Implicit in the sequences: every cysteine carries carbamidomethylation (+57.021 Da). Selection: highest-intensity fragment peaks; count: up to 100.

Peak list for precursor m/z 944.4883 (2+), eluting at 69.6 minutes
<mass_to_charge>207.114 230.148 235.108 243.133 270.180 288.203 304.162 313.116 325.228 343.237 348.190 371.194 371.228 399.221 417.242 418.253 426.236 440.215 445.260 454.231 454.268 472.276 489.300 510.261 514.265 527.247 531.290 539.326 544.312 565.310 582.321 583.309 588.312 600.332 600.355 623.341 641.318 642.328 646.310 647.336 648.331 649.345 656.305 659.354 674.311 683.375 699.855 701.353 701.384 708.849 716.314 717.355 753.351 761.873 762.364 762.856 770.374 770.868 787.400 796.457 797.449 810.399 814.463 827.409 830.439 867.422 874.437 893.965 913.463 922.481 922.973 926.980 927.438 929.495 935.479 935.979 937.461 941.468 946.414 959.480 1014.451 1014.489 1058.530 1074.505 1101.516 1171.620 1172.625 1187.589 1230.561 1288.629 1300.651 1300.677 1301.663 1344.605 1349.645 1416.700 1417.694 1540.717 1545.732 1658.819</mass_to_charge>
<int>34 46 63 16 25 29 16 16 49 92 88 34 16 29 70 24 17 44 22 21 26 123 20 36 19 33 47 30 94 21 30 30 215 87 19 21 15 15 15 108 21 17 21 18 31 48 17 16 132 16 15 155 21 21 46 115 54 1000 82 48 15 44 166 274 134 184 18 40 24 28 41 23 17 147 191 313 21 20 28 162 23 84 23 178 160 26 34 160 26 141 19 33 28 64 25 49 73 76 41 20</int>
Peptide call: TKLEQTLDELEGNLER
How sure: 50%
Competing matches: TKLEQTLDEIEGNLER - 50%
Mass alone cannot separate the I and L versions.
Precursor neutral mass: 1886.962 Da
Ion assignments under the best match: b2 = 230.148 | int. LE = 243.133 | y2 = 304.162 | b3-H2O = 325.228 | b3 = 343.237 | int. LEQ = 371.194 | int. KLE = 371.228 | y3 = 417.242 | b4-H2O = 454.268 | b4 = 472.276 | y4-NH3 = 514.265 | y4 = 531.290 | b5-H2O = 582.321 | b5-NH3 = 583.309 | y5 = 588.312 | b5 = 600.332 | b11-NH3^2+ = 642.328 | b6-H2O = 683.375 | y12-H2O^2+ = 699.855 | b6 = 701.384 | y12^2+ = 708.849 | y6 = 717.355 | b7-H2O = 796.457 | b7-NH3 = 797.449 | b7 = 814.463 | y7 = 830.439 | y15^2+ = 893.965 | b8 = 929.495 | prec-H2O^2+ = 935.479 | prec-NH3^2+ = 935.979 | y8-H2O = 941.468 | y8 = 959.480 | b9 = 1058.530 | y9 = 1074.505 | b10 = 1171.620 | b10 isotope = 1172.625 | y10 = 1187.589 | y11 = 1288.629 | b11 = 1300.651 | b11 isotope = 1301.663 | y12 = 1416.700 | y12 isotope = 1417.694 | y13 = 1545.732 | y14 = 1658.819

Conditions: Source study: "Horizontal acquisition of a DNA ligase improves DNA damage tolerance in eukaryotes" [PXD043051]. Species of origin: Adineta vaga. Proteins were subjected to digestion with trypsin. The measurements were made on timsTOF Pro.